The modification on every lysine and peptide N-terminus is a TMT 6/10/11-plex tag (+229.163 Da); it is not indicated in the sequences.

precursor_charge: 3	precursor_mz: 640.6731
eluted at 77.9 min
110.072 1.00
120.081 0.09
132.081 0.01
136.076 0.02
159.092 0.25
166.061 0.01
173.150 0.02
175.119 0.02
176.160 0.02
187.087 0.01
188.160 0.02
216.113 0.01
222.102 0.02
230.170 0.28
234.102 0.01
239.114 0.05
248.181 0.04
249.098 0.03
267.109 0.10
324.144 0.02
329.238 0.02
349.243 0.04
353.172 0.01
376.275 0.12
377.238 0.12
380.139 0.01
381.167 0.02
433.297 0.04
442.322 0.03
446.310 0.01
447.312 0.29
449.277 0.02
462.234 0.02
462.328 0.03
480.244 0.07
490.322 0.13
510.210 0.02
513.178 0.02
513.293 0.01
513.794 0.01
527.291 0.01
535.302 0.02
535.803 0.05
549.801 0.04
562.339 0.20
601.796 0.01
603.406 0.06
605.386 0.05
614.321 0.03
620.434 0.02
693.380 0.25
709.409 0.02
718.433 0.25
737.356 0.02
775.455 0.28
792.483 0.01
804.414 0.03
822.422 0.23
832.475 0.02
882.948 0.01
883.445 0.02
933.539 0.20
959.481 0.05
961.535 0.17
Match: FILDGWHEMDAK [firm]
Theoretical neutral mass: 1919.0017 Da | Precursor error: -2.2 ppm | Intensity explained: 88% | Backbone bonds with an ion: 11 of 11 | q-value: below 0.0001 | Precursor neutral mass: 1918.997 Da | Residues whose order the peaks leave open: none
Labelled peaks: 110.072 is imm. H; 120.081 is imm. F; 159.092 is imm. W; 230.170 is intact tag; 239.114 is internal HE-CO; 249.098 is internal HE-H2O; 267.109 is internal HE; 324.144 is internal WH; 349.243 is a1; 376.275 is y1; 377.238 is b1; 381.167 is internal GWH; 447.312 is y2; 462.328 is a2; 480.244 is y6++; 490.322 is b2; 510.210 is internal GWHE; 513.178 is internal HEMD; 549.801 is b7++; 562.339 is y3; 601.796 is y8++; 603.406 is b3; 614.321 is b8++; 693.380 is y4; 718.433 is b4; 737.356 is b10++; 775.455 is b5; 804.414 is y5-H2O; 822.422 is y5; 933.539 is a6; 959.481 is y6; 961.535 is b6

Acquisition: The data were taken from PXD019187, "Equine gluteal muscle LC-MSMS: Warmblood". Origin (species): Equus caballus. Sample details: strain: Warmblood; material: gluteus medius muscle; mixed groups: myofibrillar myopathy and control horses in one TMT10 set; extract: RIPA buffer protein extract, tryptic peptides. The digestion used trypsin. Run on Q Exactive HF.